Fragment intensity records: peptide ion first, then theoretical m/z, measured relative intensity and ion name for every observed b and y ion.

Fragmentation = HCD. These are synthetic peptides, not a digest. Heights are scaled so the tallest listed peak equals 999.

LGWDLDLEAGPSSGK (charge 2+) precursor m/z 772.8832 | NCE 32
147.1128 60 y1
171.1128 90 b2
204.1343 130 y2
291.1663 200 y3
357.1921 130 b3
378.1983 40 y4
472.2191 519 b4
475.2511 460 y5
532.2725 899 y6
585.3031 110 b5
603.3097 829 y7
687.8304 110 y13++
700.3301 80 b6
732.3522 599 y8
813.4141 20 b7
845.4363 649 y9
942.4567 90 b8
960.4633 999 y10
1073.5474 549 y11
1188.5742 589 y12
1374.6536 30 y13
1431.6750 80 y14

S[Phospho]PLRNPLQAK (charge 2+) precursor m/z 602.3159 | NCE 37
147.1128 999 y1
218.1499 539 y2
346.2085 140 y3
373.1733 30 b6++
413.7483 50 y7++
459.2926 30 y4
470.2903 40 y8++
518.8167 340 y9++
556.3453 100 y5
648.2865 160 b5
670.3882 50 y6
826.4894 70 y7
858.4233 50 b7
986.4819 30 b8

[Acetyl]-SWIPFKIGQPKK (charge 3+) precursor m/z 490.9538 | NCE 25
147.1128 10 y1
316.1292 80 b2
372.2605 20 y3
399.7634 10 y7++
401.2183 20 b6++
429.2133 50 b3
473.2976 20 y8++
521.8240 999 y9++
557.3406 30 y5
578.3661 150 y10++
670.4246 20 y6
671.4057 70 y11++
798.5196 20 y7

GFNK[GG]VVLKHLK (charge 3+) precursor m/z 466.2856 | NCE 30
147.1128 150 y1
205.0972 200 b2
260.1969 90 y2
281.1426 20 b4++
319.1401 30 b3
319.7210 40 y5++
369.2552 60 y6++
397.2558 260 y3
418.7895 50 y7++
525.3508 200 y4
539.8584 330 y8++
561.2780 90 b4
596.8799 999 y9++
638.4348 320 y5
660.3464 80 b5
670.4141 90 y10++
737.5032 340 y6
759.4148 30 b6
836.5717 260 y7

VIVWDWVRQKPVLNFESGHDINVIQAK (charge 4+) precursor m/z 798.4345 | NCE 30
147.1128 147 y1
213.1598 672 b2
218.1499 115 y2
312.2282 115 b3
346.2085 98 y3
459.2926 98 y4
519.2905 98 y9++
591.3173 16 y11++
613.3344 82 b5
627.6670 16 y17+++
670.3654 16 y18+++
672.4039 65 y6
729.3728 16 y13++
765.0852 33 y20+++
785.4880 65 y7
786.3943 33 y14++
799.4138 999 b6
842.9363 82 y15++
860.1345 82 y22+++
878.4590 98 b22+++
892.4705 33 y16++
898.4822 180 b7
900.5149 98 y8
911.4818 65 b23+++
940.9969 213 y17++
960.5032 377 y24+++
993.5260 688 y25+++
1005.5516 33 b16++
1031.2207 49 y26+++
1181.6273 82 y11
1182.6418 33 b9

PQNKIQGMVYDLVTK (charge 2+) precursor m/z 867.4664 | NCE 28
147.1128 300 y1
226.1186 679 b2
248.1605 699 y2
340.1616 400 b3
347.2289 300 y3
460.3130 480 y4
468.2565 579 b4
581.3406 579 b5
637.8135 440 b11++
709.3992 280 b6
738.4033 330 y6
754.9107 519 y13++
766.4206 200 b7
818.9400 200 y14++
996.5295 260 b9
1025.5336 959 y9
1153.5922 999 y10
1266.6763 909 y11
1486.7722 210 b13
1508.8141 240 y13

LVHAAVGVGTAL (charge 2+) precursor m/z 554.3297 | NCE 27
132.1019 357 y1
203.1390 999 y2
213.1598 43 b2
304.1867 86 y3
350.2187 114 b3
361.2082 157 y4
374.2292 214 b8++
402.7400 128 b9++
421.2558 143 b4
453.2638 442 b10++
460.2766 43 y5
488.7823 143 b11++
492.2929 328 b5
517.2980 100 y6
591.3613 557 b6
616.3665 29 y7
648.3828 557 b7
747.4512 899 b8
804.4727 585 b9
905.5203 642 b10
976.5574 214 b11

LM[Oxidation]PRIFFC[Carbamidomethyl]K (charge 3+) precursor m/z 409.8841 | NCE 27
147.1128 50 y1
261.1267 40 b2
307.1435 70 y2
454.2119 30 y3
484.2628 999 y7++
557.7805 210 y8++
601.2803 10 y4
714.3643 10 y5

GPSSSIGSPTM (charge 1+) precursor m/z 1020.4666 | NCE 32
155.0815 100 b2
242.1135 190 b3
251.1060 150 y2
329.1456 90 b4
348.1588 999 y3
416.1776 100 b5
435.1908 250 y4
492.2122 40 y5
529.2617 110 b6
586.2831 70 b7
605.2963 140 y6
673.3151 200 b8
692.3284 40 y7
770.3679 20 b9
871.4156 50 b10

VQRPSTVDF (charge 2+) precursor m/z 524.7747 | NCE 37
166.0863 999 y1
228.1343 120 b2
281.1132 589 y2
284.6637 20 b5++
335.1876 40 b6++
384.2354 400 b3
442.2352 30 b8++
481.2881 10 b4
568.3202 100 b5
665.3141 10 y6
669.3679 789 b6
768.4363 340 b7
821.4152 130 y7
883.4632 759 b8
949.4738 70 y8

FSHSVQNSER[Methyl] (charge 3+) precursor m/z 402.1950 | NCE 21
189.1346 90 y1
203.1082 40 y3++
235.1077 10 b2
260.1297 60 y4++
279.6372 90 b5++
318.1772 230 y2
324.1590 100 y5++
343.6665 230 b6++
372.1666 50 b3
400.6879 80 b7++
405.2092 619 y3
444.2039 40 b8++
459.1987 90 b4
485.7387 30 y8++
519.2521 999 y4
529.2547 190 y9++
558.2671 180 b5
647.3107 70 y5
686.3256 150 b6
800.3686 30 b7
833.4112 10 y7

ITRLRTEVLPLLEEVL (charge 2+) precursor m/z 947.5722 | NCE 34
132.1019 40 y1
215.1390 20 b2
231.1703 70 y2
371.2401 40 b3
485.2956 40 b8++
541.8376 90 b9++
590.3641 100 b10++
640.4253 30 b5
646.9061 260 b11++
703.4481 250 b12++
767.9694 559 b13++
812.4764 40 y7
832.4907 999 b14++
882.0249 200 b15++
891.0302 370 y15++
925.5605 100 y8
1082.6681 60 b9
1292.8049 20 b11

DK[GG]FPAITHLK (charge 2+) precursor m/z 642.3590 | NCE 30
147.1128 60 y1
260.1969 40 y2
358.1721 180 b2
397.2558 70 y3
463.7766 20 y8++
498.3035 150 y4
505.2405 380 b3
584.8455 40 y9++
611.3875 40 y5
682.4246 50 y6
779.4774 999 y7
926.5458 529 y8
1024.5210 20 b8